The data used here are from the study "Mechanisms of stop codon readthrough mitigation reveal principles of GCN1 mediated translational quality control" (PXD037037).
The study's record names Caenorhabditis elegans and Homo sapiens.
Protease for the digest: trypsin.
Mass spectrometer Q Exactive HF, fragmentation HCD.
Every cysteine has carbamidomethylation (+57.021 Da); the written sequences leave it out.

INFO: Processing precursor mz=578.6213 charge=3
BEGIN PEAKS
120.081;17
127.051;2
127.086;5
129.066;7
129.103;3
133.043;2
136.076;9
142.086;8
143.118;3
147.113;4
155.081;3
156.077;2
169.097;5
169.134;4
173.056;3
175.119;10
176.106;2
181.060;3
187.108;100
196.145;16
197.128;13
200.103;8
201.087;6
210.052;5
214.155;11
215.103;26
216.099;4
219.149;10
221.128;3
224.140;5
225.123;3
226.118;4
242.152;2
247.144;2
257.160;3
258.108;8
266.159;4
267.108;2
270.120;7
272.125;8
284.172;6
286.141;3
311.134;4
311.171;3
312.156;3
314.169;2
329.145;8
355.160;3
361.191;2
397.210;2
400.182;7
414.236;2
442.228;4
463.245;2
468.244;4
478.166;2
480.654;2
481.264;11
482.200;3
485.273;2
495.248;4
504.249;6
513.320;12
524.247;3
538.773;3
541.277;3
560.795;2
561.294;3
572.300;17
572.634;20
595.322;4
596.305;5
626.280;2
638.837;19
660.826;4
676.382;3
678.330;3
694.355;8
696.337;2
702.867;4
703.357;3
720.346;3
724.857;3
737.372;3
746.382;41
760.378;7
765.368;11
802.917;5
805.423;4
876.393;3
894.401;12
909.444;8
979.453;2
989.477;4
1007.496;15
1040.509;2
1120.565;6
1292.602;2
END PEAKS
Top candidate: DVAGAEALLESHQEHK
Assignment confidence: near certain
Lower-ranked matches: nothing close
Mods: none | Elemental formula: C73H116N22O27 | Intensity explained: 41% | Bond coverage: 13 of 15 | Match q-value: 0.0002 | Source protein: Spectrin alpha chain (spc-1, Q21408) | Measured neutral mass: 1732.842 Da | Residues whose order the peaks leave open: D1-V2, Q13-E14
Peak labels: y1 at 147.113, y2 at 284.172, y4 at 541.277, y5 at 678.330, y6 at 765.368, y7 at 894.401, y8 at 1007.496, y8++ at 504.249, y9 at 1120.565, y9++ at 560.795, y10++ at 596.305, y11++ at 660.826, y12++ at 696.337, y13++ at 724.857, y14++ at 760.378, b2 at 215.103, b3 at 286.141, y1-H2O at 129.103, y2-H2O at 266.159, y4-NH3 at 524.247, y7-H2O at 876.393, y8-H2O at 989.477, y8-H2O++ at 495.248, a2 at 187.108, internal-AGA at 200.103, internal-GAE at 258.108, internal-AEA at 272.125, internal-EAL at 314.169, internal-AGAE at 329.145, internal-ESHQ at 482.200, y9++ 13C at 561.294